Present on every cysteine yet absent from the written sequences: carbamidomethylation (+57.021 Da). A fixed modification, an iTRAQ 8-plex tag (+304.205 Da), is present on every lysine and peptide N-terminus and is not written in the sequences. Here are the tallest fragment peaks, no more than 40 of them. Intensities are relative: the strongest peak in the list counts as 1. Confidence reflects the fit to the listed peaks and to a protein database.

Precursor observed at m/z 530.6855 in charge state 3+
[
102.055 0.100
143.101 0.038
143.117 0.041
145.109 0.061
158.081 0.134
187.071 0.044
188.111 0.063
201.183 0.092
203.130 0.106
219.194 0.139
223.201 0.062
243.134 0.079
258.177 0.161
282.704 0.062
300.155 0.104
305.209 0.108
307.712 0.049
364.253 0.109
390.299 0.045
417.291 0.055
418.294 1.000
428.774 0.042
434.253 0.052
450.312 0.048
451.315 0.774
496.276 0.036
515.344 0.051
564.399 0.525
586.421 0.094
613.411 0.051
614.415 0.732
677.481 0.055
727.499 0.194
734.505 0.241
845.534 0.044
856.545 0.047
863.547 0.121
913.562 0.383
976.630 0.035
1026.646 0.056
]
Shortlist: {"LPVIEGLLK": "confident"}
Molecular formula: C61[13C]14H132N16[15N]2O18 | Calculated mass: 1589.0377 Da | Error: -1.9 ppm | Share of listed intensity explained: 79% | Bonds covered: 8 of 8 | Protein: Phosphoglycerate kinase (PTTT1_LOCUS21198, A0A8J9S5R0) | Protein positions: 234-242 | Protein's organism: Phaeodactylum tricornutum | Precursor neutral mass: 1589.035 Da
What each peak is: 451.32 [y1]; 564.40 [y2]; 282.70 [y2²⁺]; 677.48 [y3]; 734.51 [y4]; 863.55 [y5]; 976.63 [y6]; 418.29 [b1]; 515.34 [b2]; 614.42 [b3]; 727.50 [b4]; 856.55 [b5]; 913.56 [b6]; 1026.65 [b7]; 845.53 [y5-H2O]; 390.30 [a1]; 586.42 [a3]; 187.07 [int(EG)]; 243.13 [int(IE)]; 300.16 [int(IEG)]; 496.28 [int(PVIEG)]; 102.06 [imm(E)]; 305.21 [whole tag]

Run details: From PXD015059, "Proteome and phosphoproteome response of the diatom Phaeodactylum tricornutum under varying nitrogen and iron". Derived from Phaeodactylum tricornutum. The sample was digested using trypsin. Source instrument: LTQ Orbitrap Velos.